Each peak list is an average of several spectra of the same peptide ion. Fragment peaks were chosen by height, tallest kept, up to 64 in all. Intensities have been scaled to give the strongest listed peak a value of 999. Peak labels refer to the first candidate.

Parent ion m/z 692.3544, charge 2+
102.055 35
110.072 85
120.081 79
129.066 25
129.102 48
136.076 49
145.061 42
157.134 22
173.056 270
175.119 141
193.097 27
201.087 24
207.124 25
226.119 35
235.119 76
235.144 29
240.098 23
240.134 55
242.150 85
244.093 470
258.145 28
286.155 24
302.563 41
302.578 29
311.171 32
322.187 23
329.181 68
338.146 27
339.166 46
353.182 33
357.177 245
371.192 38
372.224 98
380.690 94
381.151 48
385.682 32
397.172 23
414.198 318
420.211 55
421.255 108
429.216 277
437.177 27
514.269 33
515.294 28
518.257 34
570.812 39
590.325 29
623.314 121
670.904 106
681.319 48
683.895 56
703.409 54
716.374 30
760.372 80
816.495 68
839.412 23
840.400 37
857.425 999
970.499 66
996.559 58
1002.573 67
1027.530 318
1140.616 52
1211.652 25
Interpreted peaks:
175.119,y1
322.187,y2
421.255,y3
623.314,y5
760.372,y6
380.690,y6²⁺
857.425,y7
429.216,y7²⁺
1027.530,y9
514.269,y9²⁺
1140.616,y10
570.812,y10²⁺
1211.652,y11
173.056,b1
244.093,b2
357.177,b3
414.198,b4
839.412,y7-H2O
840.400,y7-NH3
420.211,y7-H2O²⁺
339.166,b3-H2O
145.061,a1
329.181,a3
207.124,internal PH-CO
235.119,internal PH
242.150,internal ALG
437.177,internal PHSD
102.055,Imm-E
110.072,Imm-H
120.081,Imm-F
Best candidate: [Carbamyl]-EALGLPHSDVFR
Chance of being right: 99%
Modifications: carbamylation on the N-terminus | Intensity explained: 75% | Bonds covered: 10 of 11 | From protein: Aconitate hydratase B (acnB, P36683) | Protein positions: 359-370 | Order taken from the database: S8-D9

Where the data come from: The specimen is from Escherichia coli. Fragmentation | HCD.